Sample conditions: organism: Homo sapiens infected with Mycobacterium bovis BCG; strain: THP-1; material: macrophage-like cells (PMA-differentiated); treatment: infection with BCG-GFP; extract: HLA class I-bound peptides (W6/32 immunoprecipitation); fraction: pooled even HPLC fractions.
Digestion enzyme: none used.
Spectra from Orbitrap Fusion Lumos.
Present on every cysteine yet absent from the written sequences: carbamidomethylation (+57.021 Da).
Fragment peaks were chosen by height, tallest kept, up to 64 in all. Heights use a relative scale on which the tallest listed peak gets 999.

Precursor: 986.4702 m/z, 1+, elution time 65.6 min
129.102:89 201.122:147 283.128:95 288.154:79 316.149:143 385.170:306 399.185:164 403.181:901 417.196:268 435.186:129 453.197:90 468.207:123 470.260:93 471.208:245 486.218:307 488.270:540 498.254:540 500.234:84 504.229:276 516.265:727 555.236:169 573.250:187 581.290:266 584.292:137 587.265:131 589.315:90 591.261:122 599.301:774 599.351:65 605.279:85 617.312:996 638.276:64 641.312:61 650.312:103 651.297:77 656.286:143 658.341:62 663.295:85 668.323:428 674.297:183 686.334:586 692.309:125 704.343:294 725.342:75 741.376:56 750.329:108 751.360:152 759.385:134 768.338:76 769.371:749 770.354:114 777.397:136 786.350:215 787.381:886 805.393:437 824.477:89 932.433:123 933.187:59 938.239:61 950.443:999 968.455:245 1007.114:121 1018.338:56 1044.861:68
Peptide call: SISDITSTY
Match probability: 99%
Lower-ranked matches: -
Modifications: none
Formula: C42H67N9O18
Precursor mass error: +2.6 ppm
Bond coverage: 7 of 8
Order not shown by the fragments: S1-I2
Matched peaks:
283.128  y(2)
471.208  y(4)
584.292  y(5)
786.350  y(7)
201.122  b(2)
288.154  b(3)
403.181  b(4)
516.265  b(5)
617.312  b(6)
704.343  b(7)
805.393  b(8)
453.197  y(4)-H2O
768.338  y(7)-H2O
385.170  b(4)-H2O
498.254  b(5)-H2O
599.301  b(6)-H2O
686.334  b(7)-H2O
787.381  b(8)-H2O
488.270  a(5)
589.315  a(6)
777.397  a(8)
968.455  p-H2O
316.149  internal ISD
417.196  internal SDIT